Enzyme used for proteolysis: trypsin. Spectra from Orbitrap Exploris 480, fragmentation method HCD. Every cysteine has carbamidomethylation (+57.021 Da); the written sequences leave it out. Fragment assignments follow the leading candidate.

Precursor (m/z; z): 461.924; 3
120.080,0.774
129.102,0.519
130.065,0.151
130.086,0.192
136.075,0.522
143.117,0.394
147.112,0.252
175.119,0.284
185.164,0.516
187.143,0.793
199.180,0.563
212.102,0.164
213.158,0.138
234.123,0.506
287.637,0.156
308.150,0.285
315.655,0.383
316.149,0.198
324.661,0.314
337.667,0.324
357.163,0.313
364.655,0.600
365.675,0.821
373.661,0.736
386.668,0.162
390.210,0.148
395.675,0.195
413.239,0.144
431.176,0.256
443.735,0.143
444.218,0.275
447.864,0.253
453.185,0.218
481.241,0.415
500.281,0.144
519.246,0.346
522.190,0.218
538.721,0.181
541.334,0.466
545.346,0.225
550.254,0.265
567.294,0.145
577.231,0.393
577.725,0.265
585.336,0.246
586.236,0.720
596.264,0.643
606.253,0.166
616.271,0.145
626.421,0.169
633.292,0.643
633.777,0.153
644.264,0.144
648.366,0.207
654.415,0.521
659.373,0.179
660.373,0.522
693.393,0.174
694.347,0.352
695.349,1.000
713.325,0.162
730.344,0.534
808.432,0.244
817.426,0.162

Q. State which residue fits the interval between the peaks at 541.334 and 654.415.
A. The observed gap, 113.081, agrees with the residue mass of leucine or isoleucine (L/I), 113.084.

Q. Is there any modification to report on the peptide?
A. No reportable modification.

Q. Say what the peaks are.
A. 175.119 [y1], 357.163 [y6-NH3^2+], 365.675 [y6^2+], 390.210 [y3], 413.239 [internal IEIG], 519.246 [y4], 541.334 [b5], 616.271 [y5-NH3], 626.421 [a6], 633.292 [y5], 654.415 [b6], 713.325 [y6-NH3], 730.344 [y6]

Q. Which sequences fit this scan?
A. KIEIGLPNEQSR
Chance of being right: 99%
Runners-up: none